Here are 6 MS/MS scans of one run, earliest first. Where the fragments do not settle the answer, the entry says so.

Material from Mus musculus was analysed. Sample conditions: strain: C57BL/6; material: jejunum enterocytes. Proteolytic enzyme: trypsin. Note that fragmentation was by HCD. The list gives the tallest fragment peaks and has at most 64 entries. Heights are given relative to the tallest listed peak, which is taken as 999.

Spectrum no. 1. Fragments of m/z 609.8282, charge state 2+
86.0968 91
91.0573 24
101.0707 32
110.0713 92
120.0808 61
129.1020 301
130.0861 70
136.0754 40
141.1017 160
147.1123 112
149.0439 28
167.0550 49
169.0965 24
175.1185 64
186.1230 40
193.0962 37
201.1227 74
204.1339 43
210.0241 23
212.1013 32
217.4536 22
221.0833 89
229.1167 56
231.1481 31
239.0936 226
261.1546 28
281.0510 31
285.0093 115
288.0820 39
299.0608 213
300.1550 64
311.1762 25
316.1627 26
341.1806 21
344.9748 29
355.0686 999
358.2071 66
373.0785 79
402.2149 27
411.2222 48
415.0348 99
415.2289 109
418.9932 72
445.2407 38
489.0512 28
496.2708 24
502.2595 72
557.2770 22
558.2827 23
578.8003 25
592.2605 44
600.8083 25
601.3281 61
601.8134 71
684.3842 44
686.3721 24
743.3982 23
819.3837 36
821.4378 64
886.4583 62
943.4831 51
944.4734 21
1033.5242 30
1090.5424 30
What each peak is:
ion	m/z
immonium L/I	86.10
immonium Q	101.07
immonium F	120.08
y1-H2O	129.10
y1-NH3	130.09
y1	147.11
b1	186.12
y2	261.15
b2-NH3	316.16
y3-NH3	341.18
y3	358.21
y4	445.24
y8	886.46
y9	1033.52
Ranked matches: {"(cam)-KFAELQSPNK": 0.35}

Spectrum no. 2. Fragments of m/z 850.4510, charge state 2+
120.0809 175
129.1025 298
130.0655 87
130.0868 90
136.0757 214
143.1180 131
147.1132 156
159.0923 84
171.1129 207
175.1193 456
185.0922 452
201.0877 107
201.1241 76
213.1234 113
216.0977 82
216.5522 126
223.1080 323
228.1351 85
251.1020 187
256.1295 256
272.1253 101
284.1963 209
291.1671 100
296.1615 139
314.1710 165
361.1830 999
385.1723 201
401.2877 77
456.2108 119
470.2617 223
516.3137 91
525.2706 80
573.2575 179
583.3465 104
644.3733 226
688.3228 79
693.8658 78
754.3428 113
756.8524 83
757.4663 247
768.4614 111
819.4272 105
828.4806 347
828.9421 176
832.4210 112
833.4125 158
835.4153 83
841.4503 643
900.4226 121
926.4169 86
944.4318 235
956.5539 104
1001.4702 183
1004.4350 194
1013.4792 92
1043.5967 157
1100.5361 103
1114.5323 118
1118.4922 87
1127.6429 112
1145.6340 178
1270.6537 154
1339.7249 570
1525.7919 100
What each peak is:
ion	m/z
y1	175.12
b2	213.12
b3-H2O	296.16
b3	314.17
y3	361.18
b5	470.26
y5	573.26
b6	583.35
y13 2+	693.87
p-H2O 2+	841.45
y8-NH3	900.42
y9-NH3	1001.47
y10-NH3	1100.54
b11	1127.64
b13	1339.72
b15	1525.79
Ranked matches: {"(ac)-VATVGLVTSTRPDGER": 0.35}

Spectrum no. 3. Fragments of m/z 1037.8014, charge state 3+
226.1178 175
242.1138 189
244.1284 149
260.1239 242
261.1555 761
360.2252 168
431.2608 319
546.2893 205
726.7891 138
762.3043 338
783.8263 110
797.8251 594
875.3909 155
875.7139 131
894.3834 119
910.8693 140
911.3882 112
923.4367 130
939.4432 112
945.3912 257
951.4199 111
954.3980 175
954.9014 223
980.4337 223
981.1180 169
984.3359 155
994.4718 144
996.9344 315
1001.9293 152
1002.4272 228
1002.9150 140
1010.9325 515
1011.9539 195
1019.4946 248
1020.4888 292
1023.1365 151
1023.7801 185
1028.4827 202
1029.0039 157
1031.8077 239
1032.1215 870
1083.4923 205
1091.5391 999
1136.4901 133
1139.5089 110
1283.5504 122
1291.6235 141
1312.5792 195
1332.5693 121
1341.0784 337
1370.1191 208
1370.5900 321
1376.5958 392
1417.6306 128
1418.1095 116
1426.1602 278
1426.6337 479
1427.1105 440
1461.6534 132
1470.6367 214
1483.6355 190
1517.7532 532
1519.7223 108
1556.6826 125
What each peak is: nothing assigned
Ranked matches: none found

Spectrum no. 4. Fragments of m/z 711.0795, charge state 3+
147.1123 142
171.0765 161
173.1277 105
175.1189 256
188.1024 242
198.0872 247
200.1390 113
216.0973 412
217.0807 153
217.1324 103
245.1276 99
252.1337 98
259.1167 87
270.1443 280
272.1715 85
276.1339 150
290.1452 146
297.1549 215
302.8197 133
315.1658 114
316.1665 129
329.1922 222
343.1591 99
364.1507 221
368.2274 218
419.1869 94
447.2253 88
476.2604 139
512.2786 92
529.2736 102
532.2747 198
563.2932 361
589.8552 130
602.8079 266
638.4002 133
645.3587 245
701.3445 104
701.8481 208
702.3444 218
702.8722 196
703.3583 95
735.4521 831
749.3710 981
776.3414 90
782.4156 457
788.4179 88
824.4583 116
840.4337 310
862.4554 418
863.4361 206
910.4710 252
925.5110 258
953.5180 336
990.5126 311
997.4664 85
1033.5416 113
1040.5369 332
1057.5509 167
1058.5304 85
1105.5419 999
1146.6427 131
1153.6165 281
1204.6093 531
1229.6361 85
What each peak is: nothing assigned
Ranked matches: none found

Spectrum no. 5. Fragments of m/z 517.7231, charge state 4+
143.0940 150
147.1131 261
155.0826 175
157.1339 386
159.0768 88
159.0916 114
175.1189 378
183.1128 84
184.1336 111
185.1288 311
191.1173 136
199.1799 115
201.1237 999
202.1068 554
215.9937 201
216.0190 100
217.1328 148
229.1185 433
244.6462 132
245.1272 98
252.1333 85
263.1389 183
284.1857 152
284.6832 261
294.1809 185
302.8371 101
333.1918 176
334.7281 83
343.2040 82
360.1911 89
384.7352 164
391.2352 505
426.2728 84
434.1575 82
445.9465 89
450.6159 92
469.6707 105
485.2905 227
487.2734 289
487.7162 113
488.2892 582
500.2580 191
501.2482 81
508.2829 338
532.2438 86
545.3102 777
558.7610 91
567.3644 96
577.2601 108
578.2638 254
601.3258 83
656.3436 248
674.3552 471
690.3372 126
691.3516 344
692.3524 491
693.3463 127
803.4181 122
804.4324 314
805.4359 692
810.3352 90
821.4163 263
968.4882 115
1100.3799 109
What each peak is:
ion	m/z
y1	147.11
a2	157.13
b2	185.13
y4 2+	244.65
internal GPP	252.13
y2	294.18
b4	343.20
y3	391.24
y4	488.29
y5	545.31
y6-H2O	656.34
y6	674.36
y7-H2O	803.42
y7	821.42
y8	968.49
b11	1100.38
Ranked matches: {"LATGSDDNC(cam)AAFFEGPPFK plus an aluminium ion in place of three protons (+23.958 Da), site not determined": 0.90}

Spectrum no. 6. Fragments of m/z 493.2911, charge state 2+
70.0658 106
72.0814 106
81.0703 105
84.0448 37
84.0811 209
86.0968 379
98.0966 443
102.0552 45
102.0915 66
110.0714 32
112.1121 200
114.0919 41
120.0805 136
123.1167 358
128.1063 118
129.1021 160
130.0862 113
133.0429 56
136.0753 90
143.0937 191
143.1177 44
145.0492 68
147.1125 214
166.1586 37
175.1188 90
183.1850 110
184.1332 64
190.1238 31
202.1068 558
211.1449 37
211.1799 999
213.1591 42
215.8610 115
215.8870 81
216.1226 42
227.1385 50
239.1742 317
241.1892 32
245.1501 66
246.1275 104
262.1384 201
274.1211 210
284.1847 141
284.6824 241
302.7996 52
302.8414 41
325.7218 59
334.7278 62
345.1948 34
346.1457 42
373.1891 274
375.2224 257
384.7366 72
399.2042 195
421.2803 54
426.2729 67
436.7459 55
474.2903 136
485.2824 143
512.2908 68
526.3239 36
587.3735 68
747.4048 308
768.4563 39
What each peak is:
ion	m/z
immonium V	72.08
immonium K-NH3	84.08
immonium L/I	86.10
a1	112.11
y1-H2O	129.10
y1-NH3	130.09
immonium C(cam)	133.04
y1	147.11
a2	211.18
b2	239.17
y2	262.14
internal VC(cam)L	373.19
y3	375.22
b3	399.20
y4	474.29
b4	512.29
y5	587.37
y6	747.40
Ranked matches: {"(+26)-IVC(cam)LVLDK": 0.85}